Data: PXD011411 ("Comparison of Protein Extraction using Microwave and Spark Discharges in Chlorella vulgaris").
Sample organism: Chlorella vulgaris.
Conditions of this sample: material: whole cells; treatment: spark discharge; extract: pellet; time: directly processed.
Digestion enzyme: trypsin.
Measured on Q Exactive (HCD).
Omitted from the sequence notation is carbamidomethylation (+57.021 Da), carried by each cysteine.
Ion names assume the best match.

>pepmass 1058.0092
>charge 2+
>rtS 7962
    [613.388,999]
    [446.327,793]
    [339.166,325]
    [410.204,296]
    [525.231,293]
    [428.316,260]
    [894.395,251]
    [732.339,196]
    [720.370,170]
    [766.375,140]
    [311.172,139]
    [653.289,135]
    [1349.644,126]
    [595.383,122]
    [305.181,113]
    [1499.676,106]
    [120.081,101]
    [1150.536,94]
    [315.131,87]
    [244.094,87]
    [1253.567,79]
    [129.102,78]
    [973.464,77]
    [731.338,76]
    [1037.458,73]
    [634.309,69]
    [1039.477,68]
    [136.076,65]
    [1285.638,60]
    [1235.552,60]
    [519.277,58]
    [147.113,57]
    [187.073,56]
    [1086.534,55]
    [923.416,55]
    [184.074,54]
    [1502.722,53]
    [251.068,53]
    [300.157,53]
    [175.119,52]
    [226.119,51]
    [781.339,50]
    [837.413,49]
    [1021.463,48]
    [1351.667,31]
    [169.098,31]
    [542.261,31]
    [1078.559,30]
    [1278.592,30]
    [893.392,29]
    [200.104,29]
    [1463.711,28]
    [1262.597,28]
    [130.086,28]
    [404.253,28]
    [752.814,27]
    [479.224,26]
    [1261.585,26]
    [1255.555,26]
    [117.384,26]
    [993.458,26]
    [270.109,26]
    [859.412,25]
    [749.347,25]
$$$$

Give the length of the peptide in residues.
20 residues long.

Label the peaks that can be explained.
147.113 -> y1, 305.181 -> y3, 404.253 -> y4, 519.277 -> y5, 634.309 -> y6, 781.339 -> y7, 923.416 -> y9, 1037.458 -> y10, 1150.536 -> y11, 1278.592 -> y12, 1349.644 -> y13, 339.166 -> b3, 410.204 -> b4, 525.231 -> b5, 653.289 -> b6, 766.375 -> b7, 837.413 -> b8, 1078.559 -> b10, 129.102 -> y1-H2O, 130.086 -> y1-NH3, 859.412 -> y9-CH4SO, 973.464 -> y10-CH4SO, 1261.585 -> y12-NH3, 1285.638 -> y13-CH4SO, 749.347 -> b7-NH3, 1463.711 -> b14-H2O, 311.172 -> a3, 300.157 -> int(LAD), 315.131 -> int(ADQ), 1262.597 -> y12-NH3 isotope

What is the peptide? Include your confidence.
1. (-17.03)-QNLADQIAQLNAAM(+15.99)DDVSAK (99%)

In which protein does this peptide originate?
Uncharacterized protein (D9Q98_005887, A0A9D4Z0S3), residues 101 to 120.

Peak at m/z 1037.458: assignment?
At m/z 1037.458 the ion is y10, which denotes the last 10 residues (NAAMDDVSAK), charge 1+.

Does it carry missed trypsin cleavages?
None were missed.

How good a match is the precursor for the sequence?
Taking 1058.0048 as the calculated m/z, the error equals +4.2 ppm.